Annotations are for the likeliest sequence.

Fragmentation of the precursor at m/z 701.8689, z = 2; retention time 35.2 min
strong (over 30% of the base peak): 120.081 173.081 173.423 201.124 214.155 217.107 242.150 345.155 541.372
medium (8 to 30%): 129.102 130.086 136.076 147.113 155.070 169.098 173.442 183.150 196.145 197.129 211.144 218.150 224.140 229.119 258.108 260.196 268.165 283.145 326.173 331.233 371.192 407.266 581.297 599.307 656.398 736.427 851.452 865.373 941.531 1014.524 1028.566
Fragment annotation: 120.081: F immonium | 242.150: b2 | 214.155: a2 | 136.076: Y immonium | 147.113: y1 | 851.452: y7 | 407.266: y3 | 1014.524: y8 | 736.427: y6 | 581.297: y9 2+ | 224.140: b2-H2O | 865.373: b7-H2O | 129.102: y1-H2O | 260.196: y2 | 130.086: y1-NH3
Call: QLFYDTDIFLK
Conf.: 0.99
Could also be: none close
Chemical formula: C68H99N13O19 | Calculated monoisotopic mass: 1401.7180 Da | Error: +3.7 ppm | Matched intensity: 33% | Backbone bonds with an ion: 7 of 10 | Order taken from the database: Q1-L2, T6-I8

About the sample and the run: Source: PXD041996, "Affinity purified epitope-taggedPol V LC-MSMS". The biological material was derived from Arabidopsis thaliana. RNA polymerase V was affinity purified from an Arabidopsis thaliana T87 cell line stably expressing FLAG-tagged NRPE1 and analysed by LC-MS/MS to confirm its subunit composition, supporting a cryo-EM structure of the Pol V elongation complex bound to KTF1. A single run was acquired. The sample: strain: T87 cell line; material: cultured cells; genotype: stably expressing 3xFLAG-10xHis-NRPE1 and GFP; extract: anti-FLAG affinity purified Pol V complex; medium: JPL3 medium. The peptides come from proteins digested with trypsin. MS instrument: Q Exactive | fragmentation: HCD.